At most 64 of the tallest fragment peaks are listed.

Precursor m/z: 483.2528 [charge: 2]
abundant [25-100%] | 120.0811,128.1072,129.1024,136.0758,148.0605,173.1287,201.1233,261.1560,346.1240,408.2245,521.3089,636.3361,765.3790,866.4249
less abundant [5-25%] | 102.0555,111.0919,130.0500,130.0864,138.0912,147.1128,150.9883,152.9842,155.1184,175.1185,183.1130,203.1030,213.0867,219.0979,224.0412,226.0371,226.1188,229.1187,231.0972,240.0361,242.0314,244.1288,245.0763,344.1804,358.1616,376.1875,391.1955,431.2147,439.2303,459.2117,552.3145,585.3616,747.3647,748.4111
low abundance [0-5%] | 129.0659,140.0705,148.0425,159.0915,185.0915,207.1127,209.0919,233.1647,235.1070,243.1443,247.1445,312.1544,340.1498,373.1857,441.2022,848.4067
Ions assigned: 173.13 = a2; 261.16 = y2; 129.10 = y1-H2O; 866.42 = y7; 408.22 = y3; 201.12 = b2; 765.38 = y6; 636.34 = y5; 346.12 = TED internal; 120.08 = immonium F; 521.31 = y4; 183.11 = b2-H2O; 231.10 = TE internal; 203.10 = TE-CO internal; 358.16 = EDL internal; 244.13 = y2-NH3; 245.08 = ED internal; 147.11 = y1; 102.06 = immonium E; 459.21 = TEDL internal; 229.12 = DL internal; 130.09 = y1-NH3; 213.09 = TE-H2O internal; 747.36 = y6-H2O; 376.19 = DLF internal; 391.20 = y3-NH3; 243.14 = y2-H2O; 312.15 = b3-H2O; 340.15 = EDL-H2O internal
Sequence: VTEDLFNK - very high, 99%
Modifications: none | Theoretical neutral mass: 964.4866 Da | Precursor error: +4.6 ppm | Share of listed intensity explained: 62% | Bonds covered: 7 of 7 | Protein's organism: Bacillus subtilis | Measured neutral mass: 964.491 Da | Residues the ladder does not order: none

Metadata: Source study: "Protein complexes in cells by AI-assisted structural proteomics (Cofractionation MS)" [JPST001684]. Source organism: Bacillus subtilis subsp. subtilis str. 168. Conditions of this sample: strain: 168. Digestion was done with trypsin. Run on Q Exactive.